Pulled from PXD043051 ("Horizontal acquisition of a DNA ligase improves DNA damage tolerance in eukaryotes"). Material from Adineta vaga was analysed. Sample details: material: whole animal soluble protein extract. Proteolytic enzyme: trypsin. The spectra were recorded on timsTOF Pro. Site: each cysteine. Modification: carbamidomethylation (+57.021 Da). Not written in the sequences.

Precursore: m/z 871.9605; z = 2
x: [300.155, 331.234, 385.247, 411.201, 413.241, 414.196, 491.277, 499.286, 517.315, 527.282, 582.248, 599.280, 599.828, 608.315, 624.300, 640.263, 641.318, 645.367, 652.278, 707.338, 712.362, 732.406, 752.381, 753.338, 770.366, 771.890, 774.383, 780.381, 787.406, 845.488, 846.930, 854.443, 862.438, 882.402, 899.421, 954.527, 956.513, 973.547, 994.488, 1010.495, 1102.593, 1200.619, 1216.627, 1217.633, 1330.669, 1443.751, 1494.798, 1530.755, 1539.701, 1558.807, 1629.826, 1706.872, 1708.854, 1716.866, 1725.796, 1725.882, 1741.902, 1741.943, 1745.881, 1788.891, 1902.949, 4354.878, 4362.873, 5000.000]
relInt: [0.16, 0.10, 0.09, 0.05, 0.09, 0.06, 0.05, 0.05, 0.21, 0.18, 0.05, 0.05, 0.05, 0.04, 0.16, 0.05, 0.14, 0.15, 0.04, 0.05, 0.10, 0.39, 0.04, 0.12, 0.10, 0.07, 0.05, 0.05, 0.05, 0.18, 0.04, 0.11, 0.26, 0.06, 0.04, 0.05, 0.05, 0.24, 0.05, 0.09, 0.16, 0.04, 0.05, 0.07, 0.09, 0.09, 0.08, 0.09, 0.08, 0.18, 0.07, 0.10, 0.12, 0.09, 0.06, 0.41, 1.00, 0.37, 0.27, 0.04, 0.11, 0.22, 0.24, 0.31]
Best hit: IADLNNEQLSQWLAK 99%
Calculated monoisotopic mass: 1741.8999 Da
Precursor error: +3.8 ppm
Bonds covered: 12 of 14
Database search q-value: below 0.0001
Fragment annotation: 331.234 -> y3 +LAK; 517.315 -> y4 +W; 645.367 -> y5 +Q; 732.406 -> y6 +S; 845.488 -> y7 +L; 973.547 -> y8 +Q; 1102.593 -> y9 +E; 1216.627 -> y10 +N; 1330.669 -> y11 +N; 1443.751 -> y12 +L; 1558.807 -> y13 +D; 1629.826 -> y14 +A; 300.155 -> b3 +IAD; 413.241 -> b4 +L; 527.282 -> b5 +N; 641.318 -> b6 +N; 770.366 -> b7 +E; 956.513 -> y8-NH3; 624.300 -> b6-NH3; 753.338 -> b7-NH3; 994.488 -> b9-NH3; 385.247 -> a4; 499.286 -> a5; 414.196 -> int ADLN; 1217.633 -> y10+i